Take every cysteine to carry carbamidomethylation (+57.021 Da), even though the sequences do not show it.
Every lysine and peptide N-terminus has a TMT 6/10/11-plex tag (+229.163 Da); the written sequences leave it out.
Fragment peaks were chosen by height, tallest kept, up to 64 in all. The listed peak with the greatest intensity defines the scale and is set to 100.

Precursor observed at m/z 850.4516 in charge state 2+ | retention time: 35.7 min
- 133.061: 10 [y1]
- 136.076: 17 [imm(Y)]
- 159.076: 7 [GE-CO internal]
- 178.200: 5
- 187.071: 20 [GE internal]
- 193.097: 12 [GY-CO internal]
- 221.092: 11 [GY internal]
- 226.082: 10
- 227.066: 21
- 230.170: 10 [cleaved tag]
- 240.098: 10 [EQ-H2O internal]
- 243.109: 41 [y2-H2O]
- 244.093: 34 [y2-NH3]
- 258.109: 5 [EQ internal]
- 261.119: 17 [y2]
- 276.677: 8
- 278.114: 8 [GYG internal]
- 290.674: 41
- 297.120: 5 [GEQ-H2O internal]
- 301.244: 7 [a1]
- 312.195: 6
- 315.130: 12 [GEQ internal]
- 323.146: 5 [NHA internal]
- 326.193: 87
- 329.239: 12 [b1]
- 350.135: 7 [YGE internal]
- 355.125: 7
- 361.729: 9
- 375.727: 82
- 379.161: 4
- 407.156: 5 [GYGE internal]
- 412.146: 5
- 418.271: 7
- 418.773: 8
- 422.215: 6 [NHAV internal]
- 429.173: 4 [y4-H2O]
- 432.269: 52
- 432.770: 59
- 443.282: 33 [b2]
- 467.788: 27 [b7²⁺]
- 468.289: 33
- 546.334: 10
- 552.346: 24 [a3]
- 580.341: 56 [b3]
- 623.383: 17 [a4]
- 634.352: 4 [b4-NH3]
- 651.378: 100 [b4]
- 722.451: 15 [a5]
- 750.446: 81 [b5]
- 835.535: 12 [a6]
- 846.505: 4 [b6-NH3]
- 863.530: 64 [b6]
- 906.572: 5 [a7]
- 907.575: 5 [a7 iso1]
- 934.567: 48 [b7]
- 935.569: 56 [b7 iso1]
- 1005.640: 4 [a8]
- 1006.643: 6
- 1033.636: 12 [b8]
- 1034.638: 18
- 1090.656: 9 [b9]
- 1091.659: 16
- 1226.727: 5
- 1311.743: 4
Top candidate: VNHAVLAVGYGEQN
P(correct): 99%
Modifications: only the fixed ones; Formula: C72[13C]4H119N20[15N]O23; Matched intensity: 63%; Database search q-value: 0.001; Protein match: Pro-cathepsin H (Ctsh, P49935); Location: 277-290; Species: Mus musculus; Precursor neutral mass: 1698.889 Da

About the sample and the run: Taxon: Mus musculus. Protease: trypsin. Acquisition details: instrument Orbitrap Fusion Lumos, fragmentation HCD.